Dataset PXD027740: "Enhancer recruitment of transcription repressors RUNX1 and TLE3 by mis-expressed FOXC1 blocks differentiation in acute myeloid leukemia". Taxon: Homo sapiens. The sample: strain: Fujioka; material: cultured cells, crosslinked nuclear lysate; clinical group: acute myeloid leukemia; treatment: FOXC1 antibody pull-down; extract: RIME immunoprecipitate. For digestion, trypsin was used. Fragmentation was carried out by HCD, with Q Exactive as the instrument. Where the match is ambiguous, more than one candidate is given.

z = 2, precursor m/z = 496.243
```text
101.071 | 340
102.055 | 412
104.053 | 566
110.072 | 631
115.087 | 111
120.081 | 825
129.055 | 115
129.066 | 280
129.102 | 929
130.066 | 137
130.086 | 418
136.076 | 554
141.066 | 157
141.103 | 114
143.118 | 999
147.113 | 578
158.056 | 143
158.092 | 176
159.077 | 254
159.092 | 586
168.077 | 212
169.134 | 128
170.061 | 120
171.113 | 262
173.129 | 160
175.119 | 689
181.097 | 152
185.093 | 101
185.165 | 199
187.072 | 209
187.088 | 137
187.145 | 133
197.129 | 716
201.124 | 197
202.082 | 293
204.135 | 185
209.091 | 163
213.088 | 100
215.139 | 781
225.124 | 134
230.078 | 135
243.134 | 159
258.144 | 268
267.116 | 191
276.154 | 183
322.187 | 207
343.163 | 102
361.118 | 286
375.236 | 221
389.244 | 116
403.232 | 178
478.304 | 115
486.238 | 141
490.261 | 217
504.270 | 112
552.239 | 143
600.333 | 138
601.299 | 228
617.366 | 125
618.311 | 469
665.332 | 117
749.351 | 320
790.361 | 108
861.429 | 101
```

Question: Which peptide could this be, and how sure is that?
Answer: EIMNDLEK
P(correct): 0.99
Competing matches: none

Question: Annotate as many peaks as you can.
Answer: 102.06 is a(1), 104.05 is imm M, 129.10 is y(1)-H2O, 130.09 is y(1)-NH3, 147.11 is y(1), 215.14 is a(2), 225.12 is b(2)-H2O, 243.13 is b(2), 258.14 is y(2)-H2O, 276.15 is y(2), 343.16 is int NDL, 361.12 is int MND, 389.24 is y(3), 504.27 is y(4), 618.31 is y(5), 749.35 is y(6)

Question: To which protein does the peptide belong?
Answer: DNA mismatch repair protein Msh2 (MSH2, P43246), residues 483 to 490.

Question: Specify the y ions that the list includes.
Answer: y1, y2, y3, y4, y5 and y6.

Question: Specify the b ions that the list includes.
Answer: b2.